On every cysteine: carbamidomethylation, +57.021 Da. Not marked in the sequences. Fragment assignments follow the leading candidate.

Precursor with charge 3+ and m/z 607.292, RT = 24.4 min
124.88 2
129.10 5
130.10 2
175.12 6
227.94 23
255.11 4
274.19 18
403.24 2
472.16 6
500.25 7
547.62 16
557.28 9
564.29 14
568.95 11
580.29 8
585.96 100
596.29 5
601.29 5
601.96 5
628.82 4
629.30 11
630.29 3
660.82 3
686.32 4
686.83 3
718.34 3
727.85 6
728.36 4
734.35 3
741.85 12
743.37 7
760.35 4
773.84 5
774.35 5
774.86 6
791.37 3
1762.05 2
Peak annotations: y1 = 175.12 | b2-NH3 = 255.11 | y2 = 274.19 | b4 = 500.25 | y9-CH4SO²⁺ = 564.29 | y13³⁺ = 568.95 | prec-CH4SO³⁺ = 585.96 | y9²⁺ = 596.29 | prec-H2O³⁺ = 601.29 | y10-CH4SO²⁺ = 628.82 | b5 = 629.30 | y10²⁺ = 660.82 | y11²⁺ = 718.34 | b6 = 728.36 | y6-CH4SO = 743.37 | b12²⁺ = 773.84 | b12²⁺ iso1 = 774.35
Call: DRLDEVREQM[+15.9949]EEVR (0.99)
PTMs: oxidation on M10 | Calculated monoisotopic mass: 1818.8530 Da | Cleavages seen: 7 of 13 | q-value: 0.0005 | Organism: Heterocephalus glaber | Measured neutral mass: 1818.854 Da | Stretches of unproven order: R2-L3, R7-E12

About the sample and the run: The study's record names Mus musculus and Heterocephalus glaber. The sample: extract: in-gel tryptic digest. Proteolysis: trypsin. Note that the data were acquired on Orbitrap Exploris 480 with HCD fragmentation.